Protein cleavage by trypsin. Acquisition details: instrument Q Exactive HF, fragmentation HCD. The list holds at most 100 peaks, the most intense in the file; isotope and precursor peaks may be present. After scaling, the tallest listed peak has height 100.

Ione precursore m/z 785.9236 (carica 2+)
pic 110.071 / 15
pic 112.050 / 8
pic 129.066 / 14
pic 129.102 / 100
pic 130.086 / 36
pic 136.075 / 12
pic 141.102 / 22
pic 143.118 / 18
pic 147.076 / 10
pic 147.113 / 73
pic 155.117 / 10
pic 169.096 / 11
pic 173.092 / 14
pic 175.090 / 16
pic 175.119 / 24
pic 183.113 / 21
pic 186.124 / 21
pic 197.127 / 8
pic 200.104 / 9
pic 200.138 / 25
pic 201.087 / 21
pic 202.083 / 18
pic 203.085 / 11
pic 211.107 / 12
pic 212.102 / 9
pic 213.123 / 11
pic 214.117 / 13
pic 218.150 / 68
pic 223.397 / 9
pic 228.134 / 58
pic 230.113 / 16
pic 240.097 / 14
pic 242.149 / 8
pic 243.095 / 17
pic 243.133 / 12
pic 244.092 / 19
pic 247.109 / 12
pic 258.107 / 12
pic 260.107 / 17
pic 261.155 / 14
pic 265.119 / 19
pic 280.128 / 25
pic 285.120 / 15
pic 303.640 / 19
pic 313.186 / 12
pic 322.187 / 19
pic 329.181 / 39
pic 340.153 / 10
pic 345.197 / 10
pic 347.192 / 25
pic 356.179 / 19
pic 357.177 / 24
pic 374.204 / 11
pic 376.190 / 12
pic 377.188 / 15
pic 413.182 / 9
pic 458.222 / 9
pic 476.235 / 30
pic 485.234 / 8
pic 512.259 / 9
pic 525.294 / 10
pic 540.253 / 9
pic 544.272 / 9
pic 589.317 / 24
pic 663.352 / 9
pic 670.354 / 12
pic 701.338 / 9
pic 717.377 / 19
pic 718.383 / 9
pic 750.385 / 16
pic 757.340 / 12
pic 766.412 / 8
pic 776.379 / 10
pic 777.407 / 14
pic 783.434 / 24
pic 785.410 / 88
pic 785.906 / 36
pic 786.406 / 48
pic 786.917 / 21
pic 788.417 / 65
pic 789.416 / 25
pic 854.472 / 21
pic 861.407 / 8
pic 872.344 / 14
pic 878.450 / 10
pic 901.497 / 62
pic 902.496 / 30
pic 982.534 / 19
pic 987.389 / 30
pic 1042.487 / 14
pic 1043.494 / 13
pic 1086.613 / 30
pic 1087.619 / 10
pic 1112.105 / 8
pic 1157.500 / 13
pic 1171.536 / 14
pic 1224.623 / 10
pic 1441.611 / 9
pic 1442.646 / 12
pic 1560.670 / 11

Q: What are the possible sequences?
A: LNEQK[Carbamidomethyl]LAQLEEAK
Confidence: high, 90%
Next best: none found

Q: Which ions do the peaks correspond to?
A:
  129.102 y1-H2O
  147.113 y1
  218.150 y2
  788.417 y7
  901.497 y8
  228.134 b2
  329.181 a3
  130.086 y1-NH3
  902.496 y8 M+1
  1086.613 y9
  476.235 y4
  347.192 y3
  200.138 a2
  789.416 y7 M+1
  783.434 b6
  357.177 b3
  589.317 y5
  201.087 EA internal
  854.472 b7
  982.534 b8
  244.092 NE internal
  717.377 y6
  230.113 EQ-CO internal
  173.092 EA-CO internal
  777.407 precursor-NH3(2+)
  240.097 EQ-H2O internal
  258.107 EQ internal
  313.186 LAQ internal
  243.133 LE internal
  211.107 b2-NH3
  670.354 b5
  340.153 b3-NH3
  1087.619 y9 M+1
  458.222 y4-H2O
  663.352 y11-H2O(2+)
  718.383 y6 M+1
  200.104 AQ internal
  242.149 QL internal
  766.412 b6-NH3
  485.234 b4

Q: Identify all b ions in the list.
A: b2, b3, b4, b5, b6, b7 and b8.

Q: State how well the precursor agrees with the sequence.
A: Expected m/z 785.9254; deviation -2.3 ppm.

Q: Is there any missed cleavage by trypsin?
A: Zero.